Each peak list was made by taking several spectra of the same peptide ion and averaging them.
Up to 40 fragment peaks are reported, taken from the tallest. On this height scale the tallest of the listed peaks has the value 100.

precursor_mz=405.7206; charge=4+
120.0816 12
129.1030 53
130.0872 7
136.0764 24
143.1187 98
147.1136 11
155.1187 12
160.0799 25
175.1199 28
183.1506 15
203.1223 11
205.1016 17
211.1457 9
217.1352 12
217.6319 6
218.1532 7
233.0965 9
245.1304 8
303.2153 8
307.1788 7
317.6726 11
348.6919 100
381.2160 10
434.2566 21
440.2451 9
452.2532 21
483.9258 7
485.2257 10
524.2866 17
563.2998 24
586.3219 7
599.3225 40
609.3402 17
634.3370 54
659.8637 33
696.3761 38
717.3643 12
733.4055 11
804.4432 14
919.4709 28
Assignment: AVMTGLKDAVAEMKR
Match confidence: confident
Mods: none | Elemental formula: C68H122N20O21S2 | Theoretical neutral mass: 1618.8535 Da | Protein: Pyridoxine 5'-phosphate synthase (pdxJ, P0A794) | Protein positions: 222-236 | Organism: Escherichia coli
Explained peaks: 143.1187 [a2+] | 634.3370 [y5+] | 659.8637 [y12++] | 175.1199 [y1+] | 919.4709 [y8+] | 563.2998 [y4+] | 434.2566 [y3+] | 609.3402 [y11++] | 524.2866 [y9++] | 205.1016 [internal-MT-CO] | 804.4432 [y7+] | 733.4055 [y6+] | 317.6726 [y5++] | 440.2451 [y12+++] | 233.0965 [internal-MT] | 303.2153 [y2+] | 483.9258 [y13+++] | 217.6319 [y3++]

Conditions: The sample was sourced from Escherichia coli. Fragmentation type: HCD.